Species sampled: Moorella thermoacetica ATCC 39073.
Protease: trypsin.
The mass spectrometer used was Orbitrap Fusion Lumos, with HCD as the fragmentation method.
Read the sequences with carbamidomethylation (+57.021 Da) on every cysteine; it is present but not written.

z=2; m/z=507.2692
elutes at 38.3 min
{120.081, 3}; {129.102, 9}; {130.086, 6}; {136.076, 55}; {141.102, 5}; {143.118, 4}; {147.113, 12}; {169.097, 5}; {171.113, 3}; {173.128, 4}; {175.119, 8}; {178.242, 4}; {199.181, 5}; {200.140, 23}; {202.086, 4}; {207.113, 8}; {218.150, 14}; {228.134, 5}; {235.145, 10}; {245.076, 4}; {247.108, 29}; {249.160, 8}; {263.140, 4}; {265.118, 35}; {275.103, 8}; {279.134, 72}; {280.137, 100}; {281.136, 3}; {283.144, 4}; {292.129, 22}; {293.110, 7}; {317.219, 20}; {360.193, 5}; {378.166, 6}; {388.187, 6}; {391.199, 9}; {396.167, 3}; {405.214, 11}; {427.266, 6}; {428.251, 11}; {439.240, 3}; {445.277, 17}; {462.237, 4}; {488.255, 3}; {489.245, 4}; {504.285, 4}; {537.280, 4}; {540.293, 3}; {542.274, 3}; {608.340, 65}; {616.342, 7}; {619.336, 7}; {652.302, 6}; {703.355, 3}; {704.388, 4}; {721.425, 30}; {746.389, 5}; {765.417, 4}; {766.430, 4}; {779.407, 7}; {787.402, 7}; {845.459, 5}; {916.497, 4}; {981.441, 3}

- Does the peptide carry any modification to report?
  Negative.

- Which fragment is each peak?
  147.113 y1; 218.150 y2; 317.219 y3; 445.277 y4; 608.340 y5; 721.425 y6; 293.110 b2; 129.102 y1-H2O; 130.086 y1-NH3; 200.140 y2-H2O; 427.266 y4-H2O; 428.251 y4-NH3; 275.103 b2-H2O; 388.187 b3-H2O; 265.118 a2; 391.199 internal-YQV; 405.214 internal-IYQ; 462.237 internal-YQVA; 504.285 internal-IYQV; 136.076 immonium Y

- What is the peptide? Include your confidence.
  EYIYQVAK
Estimated probability: 0.99
Other possibilities: none